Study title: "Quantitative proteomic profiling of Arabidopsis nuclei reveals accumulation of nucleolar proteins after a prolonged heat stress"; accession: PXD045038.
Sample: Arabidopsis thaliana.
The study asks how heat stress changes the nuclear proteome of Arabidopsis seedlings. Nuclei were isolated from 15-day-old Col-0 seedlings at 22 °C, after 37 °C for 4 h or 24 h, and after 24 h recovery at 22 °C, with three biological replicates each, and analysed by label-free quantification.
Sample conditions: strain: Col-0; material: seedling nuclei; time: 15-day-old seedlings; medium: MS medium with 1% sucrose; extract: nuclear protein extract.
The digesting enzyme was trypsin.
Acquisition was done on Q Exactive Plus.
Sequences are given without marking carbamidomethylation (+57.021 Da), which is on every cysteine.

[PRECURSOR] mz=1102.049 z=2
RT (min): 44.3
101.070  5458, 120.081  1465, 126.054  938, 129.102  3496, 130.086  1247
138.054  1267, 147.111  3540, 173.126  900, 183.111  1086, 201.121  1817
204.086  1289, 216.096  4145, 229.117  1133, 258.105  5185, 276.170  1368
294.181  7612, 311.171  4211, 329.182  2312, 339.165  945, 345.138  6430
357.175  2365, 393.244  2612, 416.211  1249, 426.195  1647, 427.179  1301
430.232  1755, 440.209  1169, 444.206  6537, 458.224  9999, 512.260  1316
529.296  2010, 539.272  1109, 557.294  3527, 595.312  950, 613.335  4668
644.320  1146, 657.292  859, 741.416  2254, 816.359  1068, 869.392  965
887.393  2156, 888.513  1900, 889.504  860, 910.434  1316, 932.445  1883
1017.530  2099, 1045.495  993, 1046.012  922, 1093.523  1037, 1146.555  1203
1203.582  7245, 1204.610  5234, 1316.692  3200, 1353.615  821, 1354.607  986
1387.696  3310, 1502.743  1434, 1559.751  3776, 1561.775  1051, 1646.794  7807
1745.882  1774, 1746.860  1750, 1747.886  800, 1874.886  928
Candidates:
  ISQEVSGDALGEEFKGYVFK - tentative, 50%
  LSQEVSGDALGEEFKGYVFK - tentative, 50%
The sequence fits with Ile and with Leu.
Precursor neutral mass: 2202.083 Da
Fragment ions, assuming the first:
b4 458.224
y15 1646.794
y2 294.181
y10 1203.582
internal SQEV 444.206
internal SQE 345.138
imm Q 101.070
internal QE 258.105
y5 613.335
b3-18 311.171
internal SQ 216.096
y14 1559.751
y1 147.111
b5 557.294
y1-18 129.102
y12 1387.696
y11 1316.692
y3 393.244
internal QEV 357.175
b3 329.182
y6 741.416
b9 887.393
y8 1017.530
a5 529.296
y7 888.513
b2 201.121
y16 1745.882
imm F 120.081
y13 1502.743
y2-18 276.170
y1-17 130.086
y9 1146.555
b4-18 440.209
b6 644.320
internal EV 229.117
b5-18 539.272
b2-18 183.111
b8 816.359
parent-17^2 1093.523
y19^2 1045.495
b9-18 869.392
internal QEV-18 339.165
y17 1874.886
a2 173.126